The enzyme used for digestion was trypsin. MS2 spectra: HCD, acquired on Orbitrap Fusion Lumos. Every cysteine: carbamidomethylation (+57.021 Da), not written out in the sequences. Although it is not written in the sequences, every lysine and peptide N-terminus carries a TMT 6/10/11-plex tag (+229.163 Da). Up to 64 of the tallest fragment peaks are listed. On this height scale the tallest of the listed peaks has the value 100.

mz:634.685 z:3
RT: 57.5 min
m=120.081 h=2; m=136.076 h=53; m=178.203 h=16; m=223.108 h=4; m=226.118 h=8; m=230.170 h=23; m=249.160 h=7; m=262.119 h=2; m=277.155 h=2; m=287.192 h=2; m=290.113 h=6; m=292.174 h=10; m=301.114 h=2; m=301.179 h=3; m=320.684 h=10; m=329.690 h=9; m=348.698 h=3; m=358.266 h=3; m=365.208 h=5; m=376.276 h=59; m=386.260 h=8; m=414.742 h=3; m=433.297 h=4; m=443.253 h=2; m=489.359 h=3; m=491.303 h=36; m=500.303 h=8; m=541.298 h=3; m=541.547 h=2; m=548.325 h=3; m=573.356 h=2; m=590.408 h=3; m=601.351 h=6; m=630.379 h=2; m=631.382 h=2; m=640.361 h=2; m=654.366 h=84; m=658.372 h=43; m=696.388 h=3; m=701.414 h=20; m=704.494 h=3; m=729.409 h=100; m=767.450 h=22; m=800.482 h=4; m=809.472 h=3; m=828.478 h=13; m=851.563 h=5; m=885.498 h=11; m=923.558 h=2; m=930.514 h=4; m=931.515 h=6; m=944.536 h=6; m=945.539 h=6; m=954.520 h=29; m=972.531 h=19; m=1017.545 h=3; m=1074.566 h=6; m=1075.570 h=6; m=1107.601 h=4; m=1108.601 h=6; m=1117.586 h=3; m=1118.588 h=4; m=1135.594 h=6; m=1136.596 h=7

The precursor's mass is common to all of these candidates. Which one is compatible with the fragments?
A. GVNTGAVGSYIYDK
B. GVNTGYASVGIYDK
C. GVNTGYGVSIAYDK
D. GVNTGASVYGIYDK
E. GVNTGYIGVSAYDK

A, namely GVNTGAVGSYIYDK.

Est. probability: 99%
Peaks accounted for: y1 at 376.28, y2 at 491.30, y3 at 654.37, y4 at 767.45, y5 at 930.51, y6 at 1017.55, y7 at 1074.57, b1 at 287.19, b2 at 386.26, b3 at 500.30, b4 at 601.35, b5 at 658.37, b6 at 729.41, b7 at 828.48, b8 at 885.50, b9 at 972.53, b10 at 1135.59, b5-H2O at 640.36, b9-H2O at 954.52, b10-H2O at 1117.59, a2 at 358.27, a4 at 573.36, a5 at 630.38, a6 at 701.41, a7 at 800.48, a9 at 944.54, a10 at 1107.60, int YI-CO at 249.16, int YI at 277.16, imm(Y) at 136.08, tag ion at 230.17, a9 iso1 at 945.54, y7 iso1 at 1075.57, b10 iso1 at 1136.60